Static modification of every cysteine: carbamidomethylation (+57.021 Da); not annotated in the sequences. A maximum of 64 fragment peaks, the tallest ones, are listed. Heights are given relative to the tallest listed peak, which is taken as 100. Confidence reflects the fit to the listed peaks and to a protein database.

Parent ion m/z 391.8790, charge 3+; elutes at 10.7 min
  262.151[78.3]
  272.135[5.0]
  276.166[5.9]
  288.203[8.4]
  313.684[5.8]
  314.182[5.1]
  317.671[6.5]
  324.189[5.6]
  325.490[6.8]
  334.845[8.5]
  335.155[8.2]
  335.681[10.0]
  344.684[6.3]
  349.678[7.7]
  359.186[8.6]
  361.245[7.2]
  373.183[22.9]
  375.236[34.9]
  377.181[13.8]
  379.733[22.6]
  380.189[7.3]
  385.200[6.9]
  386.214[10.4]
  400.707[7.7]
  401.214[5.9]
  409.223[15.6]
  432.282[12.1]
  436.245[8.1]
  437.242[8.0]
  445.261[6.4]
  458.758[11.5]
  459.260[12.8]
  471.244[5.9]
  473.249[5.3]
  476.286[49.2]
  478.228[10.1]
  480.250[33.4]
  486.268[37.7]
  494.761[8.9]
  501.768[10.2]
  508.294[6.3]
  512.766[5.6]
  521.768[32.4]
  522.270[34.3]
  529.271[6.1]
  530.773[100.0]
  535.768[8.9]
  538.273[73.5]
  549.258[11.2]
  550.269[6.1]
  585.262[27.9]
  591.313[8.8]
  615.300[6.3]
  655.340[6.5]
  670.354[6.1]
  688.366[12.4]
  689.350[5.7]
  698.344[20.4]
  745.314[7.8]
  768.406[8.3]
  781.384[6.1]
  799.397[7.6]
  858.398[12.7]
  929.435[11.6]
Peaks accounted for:
- y2, 262.151
- y3, 375.236
- y4, 476.286
- y5, 591.313
- y6, 688.366
- y6++, 344.684
- y8++, 480.250
- y9++, 530.773
- b4, 486.268
- b6, 698.344
- b6++, 349.678
- b7, 799.397
- y4-NH3, 459.260
- y6-H2O, 670.354
- y6-H2O++, 335.681
- y8-H2O++, 471.244
- y9-H2O++, 521.768
- b7-H2O, 781.384
- internal-RD, 272.135
- internal-TRD, 373.183
- y9-H2O++ isotope, 522.270
Top candidate: LTRDPDTLSR
Probability correct: 99%
Molecular formula: C48H84N16O18
Calculated monoisotopic mass: 1172.6149 Da
Precursor error: +0.2 ppm
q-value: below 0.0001
From protein: Leucine rich repeat variant (MXAN_5812, Q1D074)
Residues: 133-142
Species: Myxococcus xanthus
Observed mass: 1172.615 Da

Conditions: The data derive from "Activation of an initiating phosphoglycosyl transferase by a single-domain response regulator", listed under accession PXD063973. Sample from Myxococcus xanthus DK 1622. Recorded for this sample: strain: DK1622 background; material: cells. Digestion protease: trypsin. The mass spectrometer used was Orbitrap Exploris 480, with HCD as the fragmentation method.